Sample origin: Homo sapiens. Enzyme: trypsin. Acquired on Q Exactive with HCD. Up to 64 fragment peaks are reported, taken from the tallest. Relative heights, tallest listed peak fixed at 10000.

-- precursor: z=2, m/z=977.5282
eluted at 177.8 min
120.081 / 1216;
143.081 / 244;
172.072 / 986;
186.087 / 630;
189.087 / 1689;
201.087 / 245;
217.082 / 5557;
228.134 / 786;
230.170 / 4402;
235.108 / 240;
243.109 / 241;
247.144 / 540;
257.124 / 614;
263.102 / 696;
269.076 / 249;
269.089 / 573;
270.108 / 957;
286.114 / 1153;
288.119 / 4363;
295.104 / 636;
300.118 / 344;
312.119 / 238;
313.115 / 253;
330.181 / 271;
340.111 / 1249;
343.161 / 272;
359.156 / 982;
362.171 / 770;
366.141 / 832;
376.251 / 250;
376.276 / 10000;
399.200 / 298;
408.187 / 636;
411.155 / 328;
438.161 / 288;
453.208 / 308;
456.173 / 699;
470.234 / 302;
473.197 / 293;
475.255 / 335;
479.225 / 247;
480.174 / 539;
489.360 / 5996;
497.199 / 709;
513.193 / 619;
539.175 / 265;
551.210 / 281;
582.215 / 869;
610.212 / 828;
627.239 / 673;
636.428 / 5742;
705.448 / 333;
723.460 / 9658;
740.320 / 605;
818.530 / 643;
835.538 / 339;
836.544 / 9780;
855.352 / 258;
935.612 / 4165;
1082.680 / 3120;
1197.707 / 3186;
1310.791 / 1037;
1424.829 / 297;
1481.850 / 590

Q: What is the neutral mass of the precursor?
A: Neutral mass: 1953.042 Da; formula: (m/z − 1.00728) × 2.

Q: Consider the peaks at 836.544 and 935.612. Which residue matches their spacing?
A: Observed difference: 99.068. Matching residue: valine (V). Residue mass: 99.068.

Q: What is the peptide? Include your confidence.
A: SEAANGNLDFVLSFLK[TMT6plex], 99%

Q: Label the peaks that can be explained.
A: 120.081 (immonium F), 143.081 (internal AA), 172.072 (internal NG), 186.087 (internal AN), 189.087 (a2), 201.087 (internal EA), 217.082 (b2), 228.134 (internal NL), 230.170 (whole tag), 235.108 (internal SF), 243.109 (internal ANG), 247.144 (internal FV), 257.124 (internal AAN), 263.102 (internal DF), 270.108 (b3-H2O), 286.114 (internal NGN), 288.119 (b3), 343.161 (internal NLD), 359.156 (b4), 362.171 (internal DFV), 376.276 (y1), 399.200 (internal NGNL), 456.173 (b5-NH3), 473.197 (b5), 475.255 (internal LDFV), 489.360 (y2), 513.193 (b6-NH3), 627.239 (b7-NH3), 636.428 (y3), 705.448 (y4-H2O), 723.460 (y4), 740.320 (b8-NH3), 818.530 (y5-H2O), 836.544 (y5), 855.352 (b9-NH3), 935.612 (y6), 1082.680 (y7), 1197.707 (y8), 1310.791 (y9), 1424.829 (y10), 1481.850 (y11)

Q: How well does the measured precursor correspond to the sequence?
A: Error +0.4 ppm vs. calculated m/z 977.5278.

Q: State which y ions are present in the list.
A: y1, y2, y3, y4, y5, y6, y7, y8, y9, y10 and y11.

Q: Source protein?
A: Leucine-rich PPR motif-containing protein, mitochondrial (LRPPRC, P42704), residues 514 to 529.